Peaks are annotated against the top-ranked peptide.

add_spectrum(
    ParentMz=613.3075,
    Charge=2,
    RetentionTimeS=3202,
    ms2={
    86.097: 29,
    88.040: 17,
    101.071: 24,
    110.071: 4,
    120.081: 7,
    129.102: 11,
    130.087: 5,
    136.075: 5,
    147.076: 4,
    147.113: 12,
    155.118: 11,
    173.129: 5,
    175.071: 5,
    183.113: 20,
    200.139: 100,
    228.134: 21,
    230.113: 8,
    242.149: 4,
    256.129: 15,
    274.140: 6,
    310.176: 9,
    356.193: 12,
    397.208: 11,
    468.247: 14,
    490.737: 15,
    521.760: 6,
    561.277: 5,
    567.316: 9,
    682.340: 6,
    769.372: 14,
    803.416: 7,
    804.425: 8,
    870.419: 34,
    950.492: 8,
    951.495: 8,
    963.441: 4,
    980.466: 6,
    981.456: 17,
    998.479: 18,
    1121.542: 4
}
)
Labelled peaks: {"147.113": "y1 +K", "310.176": "y2 +Y", "397.208": "y3 +S", "468.247": "y4 +A", "567.316": "y5 +V", "682.340": "y6 +D", "769.372": "y7 +S", "870.419": "y8 +T", "998.479": "y9 +Q", "228.134": "b2 +NL", "356.193": "b3 +Q", "129.102": "y1-H2O", "130.087": "y1-NH3", "980.466": "y9-H2O", "981.456": "y9-NH3", "490.737": "y9-H2O++", "200.139": "a2", "230.113": "internal QT", "242.149": "internal LQ", "86.097": "Imm-L/I", "88.040": "Imm-D", "101.071": "Imm-Q", "136.075": "Imm-Y"}
Proposed peptides:
#1 NLQTSDVASYK (0.99)
Modified residues: none
Monoisotopic mass: 1224.5986 Da
Error: +1.5 ppm
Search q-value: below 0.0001
From protein: Uncharacterized protein (NEMVEDRAFT_v1g236748, A7RYG0)
Position in protein: 266-276
Protein's organism: Nematostella vectensis
Precursor neutral mass: 1224.600 Da

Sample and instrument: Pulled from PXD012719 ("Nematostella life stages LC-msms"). Sampled organism(s): Nematostella vectensis. The peptides come from proteins digested with trypsin. Which instrument and fragmentation? Q Exactive and HCD.